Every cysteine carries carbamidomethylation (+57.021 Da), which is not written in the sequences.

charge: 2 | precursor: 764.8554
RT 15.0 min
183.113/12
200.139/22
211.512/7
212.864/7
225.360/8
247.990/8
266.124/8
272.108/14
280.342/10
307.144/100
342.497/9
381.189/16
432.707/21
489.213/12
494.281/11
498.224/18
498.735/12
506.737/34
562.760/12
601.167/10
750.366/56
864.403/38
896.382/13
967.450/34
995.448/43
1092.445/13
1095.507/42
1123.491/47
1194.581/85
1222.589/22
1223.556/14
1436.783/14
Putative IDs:
1) NIHRNDNMQVCK	90%
Theoretical neutral mass: 1527.7035 Da
Error: -4.7 ppm
Explained intensity: 70%
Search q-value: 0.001
From protein: Dynein heavy chain (LMXM_28_0610, E9AZM2)
Protein positions: 3193-3204
Neutral mass: 1527.696 Da
Peak assignments:
y2: 307.14
b6: 750.37
b7: 864.40
b7++: 432.71
b8: 995.45
b8++: 498.22
b9: 1123.49
b10: 1222.59
b8-H2O++: 489.21
a2: 200.14
a8: 967.45
a9: 1095.51
a10: 1194.58

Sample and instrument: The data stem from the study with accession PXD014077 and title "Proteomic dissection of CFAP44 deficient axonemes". The sample was prepared from Leishmania mexicana MHOM/GT/2001/U1103. Conditions of this sample: strain: MHOM/GT/2001/U1103 Cas9 T7; material: flagellar skeletons (axonemes) of promastigotes; genotype: parental (Cas9 T7); extract: detergent- and salt-insoluble flagellar skeleton fraction. Digestion enzyme: trypsin. Instrument: Q Exactive; fragmentation: HCD.